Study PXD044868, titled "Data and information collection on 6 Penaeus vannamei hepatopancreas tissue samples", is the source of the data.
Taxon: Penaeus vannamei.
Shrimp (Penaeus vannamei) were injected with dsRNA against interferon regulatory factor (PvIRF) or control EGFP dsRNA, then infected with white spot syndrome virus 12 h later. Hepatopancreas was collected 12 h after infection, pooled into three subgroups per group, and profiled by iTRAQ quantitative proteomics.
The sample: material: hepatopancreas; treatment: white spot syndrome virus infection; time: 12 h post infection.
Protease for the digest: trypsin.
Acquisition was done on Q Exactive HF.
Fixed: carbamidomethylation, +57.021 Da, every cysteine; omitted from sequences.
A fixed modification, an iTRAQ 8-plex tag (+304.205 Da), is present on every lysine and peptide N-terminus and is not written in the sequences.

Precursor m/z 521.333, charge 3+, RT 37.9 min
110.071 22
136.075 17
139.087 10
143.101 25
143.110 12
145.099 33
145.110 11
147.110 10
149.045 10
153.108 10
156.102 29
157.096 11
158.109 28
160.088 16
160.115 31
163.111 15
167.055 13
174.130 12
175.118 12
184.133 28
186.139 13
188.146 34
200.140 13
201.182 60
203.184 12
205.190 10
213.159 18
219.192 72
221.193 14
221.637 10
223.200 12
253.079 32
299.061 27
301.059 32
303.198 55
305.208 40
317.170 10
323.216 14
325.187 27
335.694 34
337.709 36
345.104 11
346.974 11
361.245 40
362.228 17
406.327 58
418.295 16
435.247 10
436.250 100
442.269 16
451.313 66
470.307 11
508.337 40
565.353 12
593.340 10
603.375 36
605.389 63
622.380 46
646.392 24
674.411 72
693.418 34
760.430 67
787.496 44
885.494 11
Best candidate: IANAIVAPGK, 99%
Modified residues: only the fixed ones | Formula: C57[13C]14H124N18[15N]2O18 | Bond coverage: 7 of 9 | Observed mass: 1560.977 Da | Stretches of unproven order: A2-N3, V6-A7
Identified fragments:
- b4, 674.411
- y1, 451.313
- y3, 605.389
- y3²⁺, 303.198
- b5, 787.496
- y2, 508.337
- tag ion, 305.208
- b3, 603.375
- internal VAPG, 325.187
- b1, 418.295